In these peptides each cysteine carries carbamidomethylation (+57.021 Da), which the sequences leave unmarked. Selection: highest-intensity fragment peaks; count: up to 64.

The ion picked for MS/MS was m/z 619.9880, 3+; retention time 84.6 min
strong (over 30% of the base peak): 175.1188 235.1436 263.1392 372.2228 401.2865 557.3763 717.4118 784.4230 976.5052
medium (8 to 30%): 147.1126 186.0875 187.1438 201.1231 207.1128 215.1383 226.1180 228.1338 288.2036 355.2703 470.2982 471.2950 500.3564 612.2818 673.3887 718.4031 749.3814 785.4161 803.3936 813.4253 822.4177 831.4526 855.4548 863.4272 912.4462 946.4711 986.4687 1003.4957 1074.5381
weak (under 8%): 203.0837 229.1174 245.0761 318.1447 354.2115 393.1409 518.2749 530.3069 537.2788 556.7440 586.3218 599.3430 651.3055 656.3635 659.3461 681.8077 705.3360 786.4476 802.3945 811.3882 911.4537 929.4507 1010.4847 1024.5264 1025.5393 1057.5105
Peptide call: KLLDEGQAGDNCGVLLR
How sure: 99%
Formula: C77H132N24O27S; Calculated monoisotopic mass: 1856.9414 Da; Mass error: +0.4 ppm; Matched intensity: 46%; Cleavages seen: 14 of 16; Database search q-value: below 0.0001; Protein match: Elongation factor Tu (tuf, Q6MJ00); Observed mass: 1856.942 Da; Order not shown by the fragments: K1-L3
Ion assignments: y1 (175.1188), GQ internal (186.0875), LD-CO internal (201.1231), LD internal (229.1174), DE internal (245.0761), y2 (288.2036), b3 (355.2703), y3 (401.2865), b4 (470.2982), y4 (500.3564), y5 (557.3763), b5 (599.3430), b12++ (651.3055), b6 (656.3635), y6 (717.4118), b7 (784.4230), y7 (831.4526), b8 (855.4548), y8-NH3 (929.4507), y8 (946.4711), y9-NH3 (986.4687), y9 (1003.4957), b10-NH3 (1010.4847), y10-NH3 (1057.5105), y10 (1074.5381)

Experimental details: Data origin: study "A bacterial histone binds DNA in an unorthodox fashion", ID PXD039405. Experimental condition: organism: Bdellovibrio bacteriovorus; material: cells; extract: whole cell extract; method: Q Exactive, HCD, 120 min gradient. Enzyme used for proteolysis: trypsin. Fragmentation was done with HCD.